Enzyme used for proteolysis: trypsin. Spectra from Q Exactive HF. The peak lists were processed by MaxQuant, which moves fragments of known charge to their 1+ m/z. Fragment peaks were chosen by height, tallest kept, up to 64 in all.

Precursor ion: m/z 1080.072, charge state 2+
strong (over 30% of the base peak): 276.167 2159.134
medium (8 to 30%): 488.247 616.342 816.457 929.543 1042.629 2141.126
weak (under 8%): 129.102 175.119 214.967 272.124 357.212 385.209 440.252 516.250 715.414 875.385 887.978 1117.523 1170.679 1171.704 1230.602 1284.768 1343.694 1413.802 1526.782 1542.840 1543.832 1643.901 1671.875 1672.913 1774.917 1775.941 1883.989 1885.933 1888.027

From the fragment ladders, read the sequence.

A precursor at m/z 1080.072 with charge 2+ means a neutral mass of 2158.129 Da.

The y-ion series, read from the C-terminus, with a start of 19.018 (water plus a proton):
y1 175.119: +156.101 = R
y2 276.167: +101.048 = T
y4 488.247: +212.080 = possibly D + P
y5 616.342: +128.095 = K
y6 715.414: +99.072 = V
y7 816.457: +101.043 = T
y8 929.543: +113.086 = L/I
y9 1042.629: +113.086 = L/I
y11 1284.768: +242.139 = possibly E + L/I, or K + N
y12 1413.802: +129.034 = E
y13 1542.840: +129.038 = E
y14 1643.901: +101.061 = T
y16 1888.027: +244.126 = possibly F + P, or L/I + M
End of the y ladder to MH+: 271.11 = possibly D + R

b series from the N-terminal end, starting value H+ (1.007):
b(n) 272.124: +271.117 = possibly D + R
b(n) 385.209: +113.085 = L/I
b(n) 516.250: +131.041 = M
b(n) 875.385: +359.135 = a gap, not read here
b(n) 1117.523: +242.138 = possibly E + L/I, or K + N
b(n) 1230.602: +113.079 = L/I
b(n) 1343.694: +113.092 = L/I
b(n) 1883.989: +540.295 = a gap, not read here
How far from the last b ion to MH+ minus water? 257.14 = possibly E + K, or R + T

Result: <gap 271.117>LMTEE<gap 242.138>LLTVK<gap 212.080>TR, incomplete where a mass is shown. L = Leu or Ile.

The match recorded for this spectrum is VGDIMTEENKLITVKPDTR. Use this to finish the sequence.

VGD accounts for the 271.117 gap (calc. 271.117).
NK accounts for the 242.138 gap (calc. 242.138).
PD accounts for the 212.080 gap (calc. 212.080).
Calculated mass 2158.130 Da; observed 2158.129 Da.

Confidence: 0.99
Fragment annotation: 129.102 a2; 175.119 y1; 272.124 b3; 276.167 y2; 357.212 a4; 385.209 b4; 440.252 int(VKPD); 488.247 y4; 516.250 b5; 616.342 y5; 715.414 y6; 816.457 y7; 875.385 b8; 887.978 y15^2; 929.543 y8; 1042.629 y9; 1117.523 b10; 1230.602 b11; 1284.768 y11; 1343.694 b12; 1413.802 y12; 1526.782 b14-NH3; 1542.840 y13; 1643.901 y14; 1774.917 y15; 1883.989 b17; 1888.027 y16; 2159.134 parent